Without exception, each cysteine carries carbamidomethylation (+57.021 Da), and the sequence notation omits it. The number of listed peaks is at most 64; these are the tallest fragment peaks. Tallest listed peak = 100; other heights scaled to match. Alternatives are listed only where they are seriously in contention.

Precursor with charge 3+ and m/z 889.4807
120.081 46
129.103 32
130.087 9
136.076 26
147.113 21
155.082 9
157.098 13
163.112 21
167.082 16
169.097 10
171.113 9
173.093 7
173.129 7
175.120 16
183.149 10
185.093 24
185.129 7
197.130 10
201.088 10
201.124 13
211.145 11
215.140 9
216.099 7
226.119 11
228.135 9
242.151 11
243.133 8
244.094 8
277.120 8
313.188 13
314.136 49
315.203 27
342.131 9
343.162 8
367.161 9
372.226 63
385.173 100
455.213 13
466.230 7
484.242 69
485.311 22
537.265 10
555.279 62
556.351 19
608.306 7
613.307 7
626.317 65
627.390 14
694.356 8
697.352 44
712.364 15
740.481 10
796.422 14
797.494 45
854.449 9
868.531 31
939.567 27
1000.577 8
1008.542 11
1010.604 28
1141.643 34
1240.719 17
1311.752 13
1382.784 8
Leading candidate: [Acetyl]-AAEAVAAAVGTGATTAAVMAAAGIAAIGPAK
Conf.: good, 90%
Error: +3.5 ppm
Intensity explained: 79%
Bond coverage: 22 of 30
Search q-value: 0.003
Protein match: Microtubule-associated protein 1B (MAP1B, P46821)
Protein positions: 791-821
Species: Homo sapiens
Neutral mass: 2665.420 Da
Peak assignments: y1-H2O = 129.103, y1-NH3 = 130.087, y1 = 147.113, internal GP = 155.082, a2 = 157.098, b2-H2O = 167.082, internal PA = 169.097, internal AV = 171.113, internal AT = 173.093, b2 = 185.093, internal IA = 185.129, internal AE = 201.088, y2-NH3 = 201.124, internal GTG = 216.099, internal GPA = 226.119, internal AVG = 228.135, internal AVA = 242.151, internal AVAA = 313.188, b3 = 314.136, y3 = 315.203, b4-H2O = 367.161, y4 = 372.226, b4 = 385.173, b5-H2O = 466.230, b5 = 484.242, y5 = 485.311, b6-H2O = 537.265, b6 = 555.279, y6 = 556.351, b7-H2O = 608.306, b7 = 626.317, y7 = 627.390, b8 = 697.352, b9 = 796.422, y9 = 797.494, y10 = 868.531, y11 = 939.567, y12 = 1010.604, y13 = 1141.643, y14 = 1240.719, y15 = 1311.752, y16 = 1382.784

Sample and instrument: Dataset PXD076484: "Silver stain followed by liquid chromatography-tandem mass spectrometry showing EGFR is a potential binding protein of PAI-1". The sample analysed here came from Homo sapiens. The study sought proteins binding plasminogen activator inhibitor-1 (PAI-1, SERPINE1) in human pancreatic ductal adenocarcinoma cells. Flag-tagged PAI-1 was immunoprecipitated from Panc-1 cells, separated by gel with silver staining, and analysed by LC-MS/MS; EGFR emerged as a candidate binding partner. Conditions of this sample: strain: Panc-1; material: pancreatic ductal adenocarcinoma cells; treatment: pull-down with bait Flag-PAI-1; extract: anti-Flag immunoprecipitate. Peptides were produced with trypsin as the protease. Which instrument and fragmentation? Q Exactive Plus and HCD.